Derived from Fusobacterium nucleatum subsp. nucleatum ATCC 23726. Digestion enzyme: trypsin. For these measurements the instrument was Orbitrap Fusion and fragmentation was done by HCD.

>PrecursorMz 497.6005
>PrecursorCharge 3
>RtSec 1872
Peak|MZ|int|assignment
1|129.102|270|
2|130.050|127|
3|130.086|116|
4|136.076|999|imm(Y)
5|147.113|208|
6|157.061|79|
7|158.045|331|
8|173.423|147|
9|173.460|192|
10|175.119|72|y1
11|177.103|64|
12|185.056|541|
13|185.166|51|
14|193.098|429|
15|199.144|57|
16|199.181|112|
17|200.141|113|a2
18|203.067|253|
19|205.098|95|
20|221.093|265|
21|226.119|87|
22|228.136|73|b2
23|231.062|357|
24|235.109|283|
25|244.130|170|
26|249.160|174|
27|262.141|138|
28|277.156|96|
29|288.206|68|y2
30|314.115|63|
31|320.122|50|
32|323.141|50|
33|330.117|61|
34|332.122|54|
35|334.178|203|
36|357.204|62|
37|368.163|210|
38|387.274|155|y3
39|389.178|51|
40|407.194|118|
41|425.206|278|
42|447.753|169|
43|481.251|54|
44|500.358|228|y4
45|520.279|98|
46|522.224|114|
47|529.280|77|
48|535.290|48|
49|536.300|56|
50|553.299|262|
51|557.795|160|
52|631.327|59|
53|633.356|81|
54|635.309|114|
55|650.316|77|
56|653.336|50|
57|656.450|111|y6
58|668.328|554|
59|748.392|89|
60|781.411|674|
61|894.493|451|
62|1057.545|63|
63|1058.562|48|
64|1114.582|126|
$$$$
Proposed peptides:
#1 NIEAEDYGVIVIR | firm
Formula: C66H107N17O22
Mass error: +1.3 ppm
Backbone bonds with an ion: 6 of 12
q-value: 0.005
From protein: Oxidoreductase, NAD-binding domain protein (wlbA, D5RFG6)
Organism: Fusobacterium nucleatum
Precursor neutral mass: 1489.780 Da
Order taken from the database: N1-I2, E3-Y7, G8-V9